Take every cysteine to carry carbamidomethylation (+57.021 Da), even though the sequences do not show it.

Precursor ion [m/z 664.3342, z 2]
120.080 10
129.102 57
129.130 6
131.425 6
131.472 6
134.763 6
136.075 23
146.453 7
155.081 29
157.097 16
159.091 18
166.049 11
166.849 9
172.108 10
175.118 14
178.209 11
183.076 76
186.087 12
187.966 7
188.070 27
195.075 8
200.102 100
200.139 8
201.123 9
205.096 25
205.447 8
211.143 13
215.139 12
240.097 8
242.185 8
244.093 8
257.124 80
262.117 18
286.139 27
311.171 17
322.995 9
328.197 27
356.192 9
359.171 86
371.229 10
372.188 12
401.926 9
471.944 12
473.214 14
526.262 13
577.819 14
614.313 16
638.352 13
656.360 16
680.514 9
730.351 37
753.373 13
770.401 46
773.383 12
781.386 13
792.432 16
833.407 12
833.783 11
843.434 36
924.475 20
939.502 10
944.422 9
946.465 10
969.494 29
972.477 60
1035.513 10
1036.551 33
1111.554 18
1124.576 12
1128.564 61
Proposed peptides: {"AQGVELKQN[Deamidated]PGW": "65%", "AQGVELKQ[Deamidated]NPGW": "30%"}
Same sequence; the site is what is uncertain.
Protein match: RagB/SusD domain protein (Fjoh_4815, A5FAF6); Residues: 566-577; Organism: Flavobacterium johnsoniae; Neutral mass: 1326.654 Da
Ions assigned, assuming the first: 129.102 [internal GV-CO], 155.081 [internal PG], 157.097 [internal GV], 159.091 [imm W], 172.108 [a2+], 183.076 [b2-NH3+], 186.087 [internal QG], 200.102 [b2+], 205.096 [y1+], 240.097 [b3-NH3+], 242.185 [internal LK], 244.093 [internal QN[Deamidated]], 257.124 [b3+], 262.117 [y2+], 286.139 [internal GVE], 328.197 [a4+], 356.192 [b4+], 359.171 [y3+], 371.229 [internal ELK], 372.188 [internal KQN[Deamidated]], 730.351 [y6+], 843.434 [y7+], 969.494 [b9+], 972.477 [y8+], 1128.564 [y10+]

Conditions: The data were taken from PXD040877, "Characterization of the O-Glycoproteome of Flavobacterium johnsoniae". The sample was sourced from Flavobacterium johnsoniae UW101. Sample conditions: strain: UW101; extract: SDS-PAGE gel bands, trypsin digest. Digestion enzyme: trypsin. The mass spectrometer used for acquisition was Orbitrap Fusion Lumos.